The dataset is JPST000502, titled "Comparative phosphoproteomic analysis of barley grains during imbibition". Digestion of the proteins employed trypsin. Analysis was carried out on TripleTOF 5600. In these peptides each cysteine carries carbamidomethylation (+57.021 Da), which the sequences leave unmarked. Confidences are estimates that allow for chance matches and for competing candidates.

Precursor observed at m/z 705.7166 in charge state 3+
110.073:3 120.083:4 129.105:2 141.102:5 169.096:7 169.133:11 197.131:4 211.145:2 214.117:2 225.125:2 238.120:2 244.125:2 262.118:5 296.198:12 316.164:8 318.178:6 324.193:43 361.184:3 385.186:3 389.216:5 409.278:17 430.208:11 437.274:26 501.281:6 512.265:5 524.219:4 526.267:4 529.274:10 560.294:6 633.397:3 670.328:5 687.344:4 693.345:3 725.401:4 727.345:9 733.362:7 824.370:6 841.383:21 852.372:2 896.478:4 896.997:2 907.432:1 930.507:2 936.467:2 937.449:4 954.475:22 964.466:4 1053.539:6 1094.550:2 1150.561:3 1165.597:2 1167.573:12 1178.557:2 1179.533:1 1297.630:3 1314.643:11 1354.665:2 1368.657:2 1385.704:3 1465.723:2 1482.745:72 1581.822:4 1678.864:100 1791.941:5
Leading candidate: [-17.0265]-QLVLPVPAFNVINGGSHAGNK
Posterior probability: 99%
Modifications: cyclisation to pyroglutamate on the N-terminus; Chemical formula: C96H151N27O27; Monoisotopic mass: 2114.1273 Da; Precursor error: +0.3 ppm; Bond coverage: 16 of 20; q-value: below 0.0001; Order not fixed by the main ion series: Q1-L2, G15-S16, G19-K21
Explained peaks: y3 +GNK = 318.18; y4 +A = 389.22; y5 +H = 526.27; y7 +GS = 670.33; y8 +G = 727.35; y9 +N = 841.38; y10 +I = 954.48; y11 +V = 1053.54; y12 +N = 1167.57; y13 +F = 1314.64; y14 +A = 1385.70; y14^2+ = 693.35; y15 +P = 1482.75; y16 +V = 1581.82; y17 +P = 1678.86; y18 +L = 1791.94; y18^2+ = 896.48; b2 +[-17.0265]-QL = 225.13; b3 +V = 324.19; b4 +L = 437.27; b6 +PV = 633.40; y2-NH3 = 244.13; y9-NH3 = 824.37; y10-H2O = 936.47; y10-NH3 = 937.45; y12-NH3 = 1150.56; y13-NH3 = 1297.63; y14-NH3 = 1368.66; y15-NH3 = 1465.72; y15-NH3^2+ = 733.36; a2 = 197.13; a3 = 296.20; a4 = 409.28; PA-CO internal = 141.10; PA internal = 169.10; LP internal = 211.15; NV internal = 214.12; FN internal = 262.12; PAF internal = 316.16; FNV internal = 361.18; PAFN internal = 430.21; PAFNV internal = 529.27; immonium H = 110.07; immonium F = 120.08